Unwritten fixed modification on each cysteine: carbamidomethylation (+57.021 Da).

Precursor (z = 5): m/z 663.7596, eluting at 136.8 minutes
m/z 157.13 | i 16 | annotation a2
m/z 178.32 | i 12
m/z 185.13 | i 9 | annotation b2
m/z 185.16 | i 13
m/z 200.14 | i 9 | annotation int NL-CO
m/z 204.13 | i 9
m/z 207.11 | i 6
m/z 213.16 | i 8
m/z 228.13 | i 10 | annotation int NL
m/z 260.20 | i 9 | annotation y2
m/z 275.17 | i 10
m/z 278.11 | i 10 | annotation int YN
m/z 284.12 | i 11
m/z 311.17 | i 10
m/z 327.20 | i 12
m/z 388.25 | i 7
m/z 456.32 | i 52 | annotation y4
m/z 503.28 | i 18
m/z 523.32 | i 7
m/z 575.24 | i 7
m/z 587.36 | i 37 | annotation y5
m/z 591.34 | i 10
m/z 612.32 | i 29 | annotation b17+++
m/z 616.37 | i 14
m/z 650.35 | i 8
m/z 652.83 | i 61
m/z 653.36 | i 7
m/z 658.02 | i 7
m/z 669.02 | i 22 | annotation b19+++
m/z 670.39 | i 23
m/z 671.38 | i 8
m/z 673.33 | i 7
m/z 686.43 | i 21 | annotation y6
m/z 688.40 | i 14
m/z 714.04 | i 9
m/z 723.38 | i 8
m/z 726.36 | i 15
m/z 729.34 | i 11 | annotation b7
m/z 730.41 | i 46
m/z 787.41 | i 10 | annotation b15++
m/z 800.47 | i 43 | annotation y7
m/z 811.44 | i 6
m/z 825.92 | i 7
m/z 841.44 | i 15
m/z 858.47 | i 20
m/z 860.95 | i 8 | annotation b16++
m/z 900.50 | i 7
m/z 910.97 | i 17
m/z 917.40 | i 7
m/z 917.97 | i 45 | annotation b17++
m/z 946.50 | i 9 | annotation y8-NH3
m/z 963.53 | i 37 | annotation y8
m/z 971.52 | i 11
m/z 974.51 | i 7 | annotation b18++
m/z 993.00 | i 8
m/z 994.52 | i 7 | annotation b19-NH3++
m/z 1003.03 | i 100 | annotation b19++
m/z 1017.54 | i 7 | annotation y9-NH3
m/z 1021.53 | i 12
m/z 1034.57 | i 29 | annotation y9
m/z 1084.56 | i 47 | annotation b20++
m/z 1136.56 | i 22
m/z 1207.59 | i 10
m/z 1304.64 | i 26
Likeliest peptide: ALGEDKDLKLPHQAGFNLGYIAYNVMPVLK [99%]
Elemental formula: C153H240N38O42S
Monoisotopic mass: 3313.7533 Da
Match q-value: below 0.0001
Measured neutral mass: 3313.762 Da
Stretches of unproven order: A1-L2, G3-D7, L8-G15, P27-V28, L29-K30
Likely also present: VLNLTFPADYQNLDLAGK (3+), giving y2 = 204.13; b2 = 213.16; y3 = 275.17; b3 = 327.20; y4 = 388.25; y5 = 503.28; y6 = 616.37; b6 = 688.40; y7 = 730.41; y8 = 858.47; b9 = 971.52; y9 = 1021.53; y10 = 1136.56; y11 = 1207.59; y12 = 1304.64

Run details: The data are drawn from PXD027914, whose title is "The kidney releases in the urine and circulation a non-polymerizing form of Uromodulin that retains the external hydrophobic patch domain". The sample: organism: Homo sapiens; method: Orbitrap Fusion Lumos, trypsin digest, EThcD. The proteins were cleaved with trypsin. The experiment used HCD for fragmentation.